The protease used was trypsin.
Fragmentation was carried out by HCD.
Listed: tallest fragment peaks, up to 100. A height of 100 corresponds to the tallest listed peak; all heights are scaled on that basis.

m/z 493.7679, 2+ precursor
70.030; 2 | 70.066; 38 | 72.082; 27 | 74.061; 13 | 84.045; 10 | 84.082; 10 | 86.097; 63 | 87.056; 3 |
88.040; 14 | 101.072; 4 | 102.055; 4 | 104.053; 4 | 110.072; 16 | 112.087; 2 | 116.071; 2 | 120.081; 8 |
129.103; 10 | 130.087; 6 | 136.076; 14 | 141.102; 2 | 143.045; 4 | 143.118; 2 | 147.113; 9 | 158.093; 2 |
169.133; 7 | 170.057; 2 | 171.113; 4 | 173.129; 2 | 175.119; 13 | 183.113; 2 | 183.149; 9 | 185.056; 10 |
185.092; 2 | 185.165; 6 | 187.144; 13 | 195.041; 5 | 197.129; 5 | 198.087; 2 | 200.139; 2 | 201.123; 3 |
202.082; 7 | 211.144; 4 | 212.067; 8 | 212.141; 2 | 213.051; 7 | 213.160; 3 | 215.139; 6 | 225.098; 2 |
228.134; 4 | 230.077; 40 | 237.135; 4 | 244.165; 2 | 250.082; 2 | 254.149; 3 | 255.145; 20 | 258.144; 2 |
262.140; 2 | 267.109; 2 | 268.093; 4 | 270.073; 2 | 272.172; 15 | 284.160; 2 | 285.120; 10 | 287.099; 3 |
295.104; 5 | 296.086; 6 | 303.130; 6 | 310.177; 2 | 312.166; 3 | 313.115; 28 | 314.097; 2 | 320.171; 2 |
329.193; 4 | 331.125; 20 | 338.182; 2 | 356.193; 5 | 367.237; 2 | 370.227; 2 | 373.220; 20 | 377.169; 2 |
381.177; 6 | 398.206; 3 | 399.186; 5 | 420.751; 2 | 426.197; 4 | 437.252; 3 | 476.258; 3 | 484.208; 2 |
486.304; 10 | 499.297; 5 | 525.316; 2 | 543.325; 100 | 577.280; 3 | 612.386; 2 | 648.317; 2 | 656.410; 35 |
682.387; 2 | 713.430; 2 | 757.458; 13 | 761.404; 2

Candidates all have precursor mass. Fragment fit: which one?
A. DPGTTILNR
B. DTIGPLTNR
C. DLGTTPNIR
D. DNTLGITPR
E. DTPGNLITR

D
Count of matched b and y ions: 1 for A, 2 for B, 2 for C, 9 for D and 1 for E.

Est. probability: 0.99
Peak assignments:
70.07,imm(P)
74.06,imm(T)
86.10,imm(L/I)
87.06,imm(N)
88.04,a1
112.09,imm(R-NH3)
143.12,internal-LG-CO
158.09,y1-NH3
171.11,internal-LG
175.12,y1
187.14,internal-TL-CO
197.13,internal-TL-H2O
202.08,a2
212.07,b2-H2O
213.05,b2-NH3
215.14,internal-TL
230.08,b2
255.15,y2-NH3
272.17,y2
303.13,a3
313.12,b3-H2O
314.10,b3-NH3
331.13,b3
356.19,y3-NH3
370.23,y7-H2O 2+
373.22,y3
426.20,b4-H2O
484.21,b5-NH3
486.30,y4
525.32,y5-H2O
543.33,y5
656.41,y6
757.46,y7